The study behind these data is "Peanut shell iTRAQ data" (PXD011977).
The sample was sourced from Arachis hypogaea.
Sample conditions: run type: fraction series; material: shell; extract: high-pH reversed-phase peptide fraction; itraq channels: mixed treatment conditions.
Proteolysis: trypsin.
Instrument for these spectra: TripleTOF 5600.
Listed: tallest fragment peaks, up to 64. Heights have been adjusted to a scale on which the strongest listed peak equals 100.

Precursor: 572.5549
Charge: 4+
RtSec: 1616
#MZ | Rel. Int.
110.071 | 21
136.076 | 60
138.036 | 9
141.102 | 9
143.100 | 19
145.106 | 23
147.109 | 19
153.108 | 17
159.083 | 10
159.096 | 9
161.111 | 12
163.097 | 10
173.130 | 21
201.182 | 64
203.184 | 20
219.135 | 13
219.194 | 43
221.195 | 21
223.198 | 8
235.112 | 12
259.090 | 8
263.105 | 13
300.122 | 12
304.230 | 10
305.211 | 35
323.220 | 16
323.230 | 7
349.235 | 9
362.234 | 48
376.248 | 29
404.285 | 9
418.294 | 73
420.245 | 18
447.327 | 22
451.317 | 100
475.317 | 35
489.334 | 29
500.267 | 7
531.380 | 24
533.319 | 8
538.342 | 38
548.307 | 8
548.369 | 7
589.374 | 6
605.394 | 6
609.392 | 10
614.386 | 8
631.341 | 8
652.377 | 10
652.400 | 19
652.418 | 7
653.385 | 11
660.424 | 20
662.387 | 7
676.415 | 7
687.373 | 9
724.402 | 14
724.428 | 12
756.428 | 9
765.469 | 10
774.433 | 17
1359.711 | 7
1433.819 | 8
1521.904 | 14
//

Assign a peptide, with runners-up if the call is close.
(+304.21)-LLEQDNDNLGFDASK(+304.21) [firm]

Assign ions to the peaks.
451.317 is y1; 418.294 is b1; 538.342 is y2; 305.211 is whole tag; 531.380 is b2; 660.424 is b3; 724.402 is y4; 609.392 is y3; 1359.711 is b9

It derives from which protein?
Chaperonin CPN60-like 2 (Ahy_B09g095227, A0A444XD96), residues 499 to 513.

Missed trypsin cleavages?
The peptide contains none.

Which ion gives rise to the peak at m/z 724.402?
You are looking at y4 at m/z 724.402, which corresponds to the last 4 residues (DASK), charge 1+.